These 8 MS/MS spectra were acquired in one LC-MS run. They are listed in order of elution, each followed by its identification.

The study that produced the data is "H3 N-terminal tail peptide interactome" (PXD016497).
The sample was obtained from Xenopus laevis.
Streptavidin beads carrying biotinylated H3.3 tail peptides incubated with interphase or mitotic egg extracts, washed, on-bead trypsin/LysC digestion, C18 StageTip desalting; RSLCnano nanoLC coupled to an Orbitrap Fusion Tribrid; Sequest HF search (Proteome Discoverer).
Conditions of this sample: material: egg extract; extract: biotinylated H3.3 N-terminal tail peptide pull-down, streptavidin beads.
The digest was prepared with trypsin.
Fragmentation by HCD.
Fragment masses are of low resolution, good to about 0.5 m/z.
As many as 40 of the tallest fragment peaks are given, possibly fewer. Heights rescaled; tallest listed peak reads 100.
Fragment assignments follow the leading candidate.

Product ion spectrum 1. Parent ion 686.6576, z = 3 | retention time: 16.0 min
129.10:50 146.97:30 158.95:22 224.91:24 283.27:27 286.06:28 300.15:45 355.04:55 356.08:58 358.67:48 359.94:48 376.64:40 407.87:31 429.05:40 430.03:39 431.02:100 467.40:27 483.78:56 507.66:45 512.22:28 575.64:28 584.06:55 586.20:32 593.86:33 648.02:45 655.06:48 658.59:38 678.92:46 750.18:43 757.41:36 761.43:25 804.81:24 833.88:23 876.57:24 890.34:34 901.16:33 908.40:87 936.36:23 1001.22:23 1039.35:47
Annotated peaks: 908.40 -> b(9), 584.06 -> b(5), 129.10 -> y(1)-H2O, 1039.35 -> b(10), 300.15 -> b(3), 890.34 -> y(7), 146.97 -> y(1), 575.64 -> y(9)++ or b(11)-H2O++, 761.43 -> y(6) or b(14)-H2O++
Best hit: [Acetyl]-AADRQPVAGMEENKENEK
Match confidence: very likely
PTMs: acetylation on the N-terminus; Formula: C83H136N26O33S; Calculated monoisotopic mass: 2056.9484 Da; Cleavages seen: 6 of 17; Protein: Signal recognition particle subunit SRP68 (srp68.S, A0A974BTV9); Observed mass: 2056.951 Da; Order not fixed by the main ion series: A1-D3, R4-Q5, P6-G9, E12-E17

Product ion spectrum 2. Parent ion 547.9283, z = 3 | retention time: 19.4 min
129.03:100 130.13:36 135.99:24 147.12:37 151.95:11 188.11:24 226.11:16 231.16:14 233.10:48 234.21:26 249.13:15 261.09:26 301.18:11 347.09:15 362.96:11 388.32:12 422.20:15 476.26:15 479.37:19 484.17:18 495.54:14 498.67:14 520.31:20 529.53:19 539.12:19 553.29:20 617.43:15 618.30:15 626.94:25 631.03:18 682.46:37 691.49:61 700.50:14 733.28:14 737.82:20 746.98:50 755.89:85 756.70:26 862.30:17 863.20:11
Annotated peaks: 129.03 -> y(1)-H2O, 755.89 -> y(12)++, 691.49 -> y(11)++, 746.98 -> y(12)-H2O++, 233.10 -> a(2), 147.12 -> y(1), 682.46 -> y(11)-H2O++, 261.09 -> b(2), 626.94 -> y(10)++, 553.29 -> y(9)++, 862.30 -> y(7), 347.09 -> y(3), 476.26 -> y(4), 733.28 -> y(6), 863.20 -> y(7) isotope
Best hit: MEEFDKEKEELSK
Match confidence: near certain
PTMs: none; Formula: C70H112N16O27S; Calculated monoisotopic mass: 1640.7604 Da; Cleavages seen: 9 of 12; Protein: Hsp90 co-chaperone Cdc37 (cdc37.S, Q8AVN8); Observed mass: 1640.763 Da; Order not fixed by the main ion series: D5-K6, K8-E9, L11-S12

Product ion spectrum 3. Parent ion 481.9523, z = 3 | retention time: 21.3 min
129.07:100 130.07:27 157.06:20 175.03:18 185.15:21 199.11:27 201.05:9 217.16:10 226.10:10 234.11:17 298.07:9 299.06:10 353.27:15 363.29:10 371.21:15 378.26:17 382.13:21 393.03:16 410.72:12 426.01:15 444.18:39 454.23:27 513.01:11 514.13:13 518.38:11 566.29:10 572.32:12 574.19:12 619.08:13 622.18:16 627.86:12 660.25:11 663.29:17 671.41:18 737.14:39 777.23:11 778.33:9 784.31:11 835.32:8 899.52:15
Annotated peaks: 129.07 -> y(1)-H2O, 444.18 -> y(4), 671.41 -> y(6), 378.26 -> b(7)-H2O++, 234.11 -> y(2), 393.03 -> y(7)++, 899.52 -> y(8), 572.32 -> y(5), 660.25 -> b(6), 784.31 -> y(7), 299.06 -> b(3)-H2O, 217.16 -> y(2)-NH3
Best hit: KTSEVDLVKPLSK
Match confidence: near certain
PTMs: none; Formula: C64H114N16O21; Calculated monoisotopic mass: 1442.8344 Da; Cleavages seen: 6 of 12; Observed mass: 1442.835 Da; Order not fixed by the main ion series: K1-V5, P10-L11, S12-K13

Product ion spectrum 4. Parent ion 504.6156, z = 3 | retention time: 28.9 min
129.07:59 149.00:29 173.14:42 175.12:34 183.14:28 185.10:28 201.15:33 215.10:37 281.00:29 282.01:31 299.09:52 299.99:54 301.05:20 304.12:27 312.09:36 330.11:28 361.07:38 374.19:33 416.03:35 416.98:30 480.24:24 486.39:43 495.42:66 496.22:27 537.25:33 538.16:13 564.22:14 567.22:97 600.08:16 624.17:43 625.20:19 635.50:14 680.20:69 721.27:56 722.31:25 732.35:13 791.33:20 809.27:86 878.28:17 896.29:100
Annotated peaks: 721.27 -> y(7), 624.17 -> y(6), 361.07 -> y(7)++, 215.10 -> a(2), 175.12 -> y(1), 537.25 -> y(5), 374.19 -> y(4), 722.31 -> y(7) isotope, 791.33 -> b(7), 625.20 -> y(6) isotope, 600.08 -> y(11)++, 564.22 -> b(5), 635.50 -> y(12)++, 538.16 -> y(5) isotope
Best hit: LEAHIKVPSYAAGR
Match confidence: near certain
PTMs: none; Formula: C68H110N20O19; Calculated monoisotopic mass: 1510.8256 Da; Cleavages seen: 8 of 13; Observed mass: 1510.825 Da; Order not fixed by the main ion series: L1-E2, H4-I5, K6-V7, A11-G13

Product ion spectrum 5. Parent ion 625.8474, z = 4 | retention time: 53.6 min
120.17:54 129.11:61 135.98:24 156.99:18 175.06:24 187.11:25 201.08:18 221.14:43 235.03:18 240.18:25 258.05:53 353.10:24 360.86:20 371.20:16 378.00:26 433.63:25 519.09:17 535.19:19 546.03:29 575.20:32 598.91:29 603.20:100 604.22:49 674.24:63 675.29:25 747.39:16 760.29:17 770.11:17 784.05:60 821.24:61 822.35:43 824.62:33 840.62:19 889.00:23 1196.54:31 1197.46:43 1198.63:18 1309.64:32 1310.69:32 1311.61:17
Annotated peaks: 603.20 -> y(6), 674.24 -> y(7), 129.11 -> a(2), 821.24 -> y(8), 784.05 -> b(15)++, 120.17 -> imm. F, 258.05 -> b(3), 604.22 -> y(6) isotope, 1196.54 -> b(11), 598.91 -> b(11)++, 675.29 -> y(7) isotope, 353.10 -> b(4)-H2O, 175.06 -> y(1), 135.98 -> imm. Y, 840.62 -> b(16)++, 156.99 -> b(2), 371.20 -> b(4)
Best hit: GVTIPYRPKPSSSPVIFAGGQVSR
Match confidence: near certain
PTMs: none; Formula: C113H182N32O32; Calculated monoisotopic mass: 2499.3598 Da; Cleavages seen: 9 of 23; Observed mass: 2499.360 Da; Order not fixed by the main ion series: G1-V2, P5-S11, S12-V15, G19-S23

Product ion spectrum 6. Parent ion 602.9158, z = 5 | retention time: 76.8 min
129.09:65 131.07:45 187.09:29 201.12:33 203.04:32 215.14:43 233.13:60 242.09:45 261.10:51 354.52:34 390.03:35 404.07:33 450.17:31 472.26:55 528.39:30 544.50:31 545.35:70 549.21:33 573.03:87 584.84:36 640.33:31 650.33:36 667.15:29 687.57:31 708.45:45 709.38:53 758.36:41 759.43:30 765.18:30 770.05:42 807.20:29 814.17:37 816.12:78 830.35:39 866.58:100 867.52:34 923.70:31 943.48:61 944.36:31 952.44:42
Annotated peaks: 866.58 -> y(16)++, 816.12 -> y(15)++, 129.09 -> y(1)-H2O, 709.38 -> y(13)++, 242.09 -> b(2), 708.45 -> b(6), 952.44 -> y(9), 758.36 -> y(14)++, 404.07 -> y(4), 544.50 -> y(15)+++, 640.33 -> y(6), 187.09 -> y(2)-NH3, 807.20 -> b(7) or y(15)-H2O++
Best hit: LQVEHTVTEEITDVDLVHAQIHVAEGK
Match confidence: very likely
PTMs: none; Formula: C131H212N36O45; Calculated monoisotopic mass: 3009.5407 Da; Cleavages seen: 9 of 26; Observed mass: 3009.543 Da; Order not fixed by the main ion series: L1-Q2, V3-T6, V7-I11, D15-H18, A19-I21, H22-V23, A24-K27

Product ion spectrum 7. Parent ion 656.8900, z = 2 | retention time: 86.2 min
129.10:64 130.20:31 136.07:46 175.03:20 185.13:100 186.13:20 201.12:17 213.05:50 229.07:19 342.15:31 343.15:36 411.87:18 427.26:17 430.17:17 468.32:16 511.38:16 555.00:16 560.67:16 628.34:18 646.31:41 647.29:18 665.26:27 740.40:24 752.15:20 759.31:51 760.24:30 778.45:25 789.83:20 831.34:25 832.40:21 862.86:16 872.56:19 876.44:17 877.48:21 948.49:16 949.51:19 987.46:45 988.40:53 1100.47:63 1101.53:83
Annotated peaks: 185.13 -> a(2), 129.10 -> y(1)-H2O, 1100.47 -> y(10), 759.31 -> y(7), 213.05 -> b(2), 987.46 -> y(9), 646.31 -> y(6), 343.15 -> y(3), 760.24 -> y(7) isotope, 229.07 -> y(2)-NH3, 872.56 -> y(8), 628.34 -> y(6)-H2O, 647.29 -> y(6) isotope, 430.17 -> y(4)
Best hit: VILDLISESPVK
Match confidence: near certain
PTMs: none; Formula: C60H105N13O19; Calculated monoisotopic mass: 1311.7650 Da; Cleavages seen: 7 of 11; Observed mass: 1311.765 Da; Order not fixed by the main ion series: V1-I2, S7-E8, P10-K12

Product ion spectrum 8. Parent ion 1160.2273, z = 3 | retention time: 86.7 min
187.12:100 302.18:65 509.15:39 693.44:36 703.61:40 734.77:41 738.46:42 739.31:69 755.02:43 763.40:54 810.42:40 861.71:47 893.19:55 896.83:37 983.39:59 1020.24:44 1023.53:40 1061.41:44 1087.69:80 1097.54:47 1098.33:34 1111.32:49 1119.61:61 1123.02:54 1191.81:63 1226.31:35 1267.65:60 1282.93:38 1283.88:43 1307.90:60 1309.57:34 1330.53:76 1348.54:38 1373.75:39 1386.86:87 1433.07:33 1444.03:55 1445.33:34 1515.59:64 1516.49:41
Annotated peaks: 187.12 -> a(2), 302.18 -> b(3), 1515.59 -> y(27)++, 983.39 -> y(8), 1444.03 -> y(25)++, 763.40 -> y(13)++, 1111.32 -> y(9), 1097.54 -> y(19)++, 861.71 -> y(15)++, 738.46 -> y(6), 896.83 -> y(16)++
Best hit: TLSFGSDLNYSTREDAPVGPFLQNMPSEHIR
Match confidence: very likely
PTMs: none; Formula: C152H232N42O50S; Calculated monoisotopic mass: 3477.6623 Da; Cleavages seen: 10 of 30; Observed mass: 3477.660 Da; Order not fixed by the main ion series: T1-S3, G5-S6, D7-T12, R13-D15, P17-V18, G19-L22, N24-M25, P26-R31